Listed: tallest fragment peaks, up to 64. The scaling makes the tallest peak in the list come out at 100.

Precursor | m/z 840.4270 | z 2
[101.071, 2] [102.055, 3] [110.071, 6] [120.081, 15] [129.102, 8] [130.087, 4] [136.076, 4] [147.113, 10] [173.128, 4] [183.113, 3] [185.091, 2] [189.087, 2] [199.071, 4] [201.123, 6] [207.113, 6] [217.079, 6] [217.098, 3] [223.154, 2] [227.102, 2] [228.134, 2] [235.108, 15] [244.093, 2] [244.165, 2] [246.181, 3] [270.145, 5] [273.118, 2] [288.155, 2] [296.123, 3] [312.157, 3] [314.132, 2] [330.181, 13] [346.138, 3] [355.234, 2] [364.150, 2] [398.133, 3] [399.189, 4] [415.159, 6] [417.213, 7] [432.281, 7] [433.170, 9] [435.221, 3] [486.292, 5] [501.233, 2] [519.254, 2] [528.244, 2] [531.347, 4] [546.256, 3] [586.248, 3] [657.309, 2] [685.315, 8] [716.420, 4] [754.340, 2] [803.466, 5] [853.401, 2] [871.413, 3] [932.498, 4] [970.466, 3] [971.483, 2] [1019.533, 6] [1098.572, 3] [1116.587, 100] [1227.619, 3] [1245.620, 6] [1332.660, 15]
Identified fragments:
y11+	1116.59
b2+	235.11
y13+	1332.66
F immonium	120.08
b3-H2O+	330.18
y1+	147.11
y1-H2O+	129.10
b4-H2O+	417.21
y4+	432.28
a2+	207.11
y10+	1019.53
int. SI	201.12
int. SE	217.08
y12+	1245.62
y8+	803.47
int. SIS-H2O	270.15
int. SI-CO	173.13
y1-NH3+	130.09
y5+	531.35
y9+	932.50
int. SE-H2O	199.07
y7+	716.42
y2+	246.18
int. SI-H2O	183.11
int. PSESGQ	586.25
b5-H2O+	546.26
y11-H2O+	1098.57
y12-H2O+	1227.62
int. SEP-H2O	296.12
b4+	435.22
b2-H2O+	217.10
E immonium	102.06
int. SGQ	273.12
int. QV	228.13
int. SEP	314.13
int. SIS	288.16
Q immonium	101.07
int. SE-CO	189.09
int. EP	227.10
int. PS	185.09
Possible peptides:
1) FSISEPSESGQVSVVK [confident, 99%]
Precursor error: -1.2 ppm | Intensity explained: 79% | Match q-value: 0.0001 | Source protein: FRAS1-related extracellular matrix 2b (frem2b, B6IDE7) | Species: Danio rerio

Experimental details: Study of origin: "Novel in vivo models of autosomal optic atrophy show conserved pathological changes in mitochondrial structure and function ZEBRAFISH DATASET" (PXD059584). The sample material stems from Danio rerio. Recorded for this sample: material: larval heads. The peptides come from proteins digested with trypsin. Mass spectrometer: Q Exactive. The software merged each recognised isotope cluster into one peak at charge 1.